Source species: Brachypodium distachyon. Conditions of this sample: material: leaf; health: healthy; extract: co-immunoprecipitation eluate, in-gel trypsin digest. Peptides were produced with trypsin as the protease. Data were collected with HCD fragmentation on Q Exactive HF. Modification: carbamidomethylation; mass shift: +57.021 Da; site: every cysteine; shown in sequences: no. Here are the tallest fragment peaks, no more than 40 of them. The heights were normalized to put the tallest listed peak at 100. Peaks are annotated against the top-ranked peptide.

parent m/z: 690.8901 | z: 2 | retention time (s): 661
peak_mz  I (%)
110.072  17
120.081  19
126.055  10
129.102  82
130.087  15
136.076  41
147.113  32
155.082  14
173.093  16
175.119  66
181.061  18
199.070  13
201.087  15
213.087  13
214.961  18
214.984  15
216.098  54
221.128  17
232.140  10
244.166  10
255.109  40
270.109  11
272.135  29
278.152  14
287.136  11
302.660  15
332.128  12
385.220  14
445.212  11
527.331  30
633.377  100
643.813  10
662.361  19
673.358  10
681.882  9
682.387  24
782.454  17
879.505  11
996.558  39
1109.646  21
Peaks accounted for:
175.119 → y1+ +R
996.558 → y9+
1109.646 → y10+ +L
633.377 → y11++ +R
272.135 → b2+ +DR
385.220 → b3+ +L
879.505 → b8+
255.109 → b2-NH3+
681.882 → prec-H2O++
Candidates, best first: {"DRLPANLVQAQR": "good, 90%"}
PTMs: none | Elemental formula: C58H101N21O18 | Theoretical neutral mass: 1379.7633 Da | Intensity explained: 35% | Source protein: 6-phosphogluconate dehydrogenase, decarboxylating (LOC100836182, I1H1C2) | Precursor neutral mass: 1379.766 Da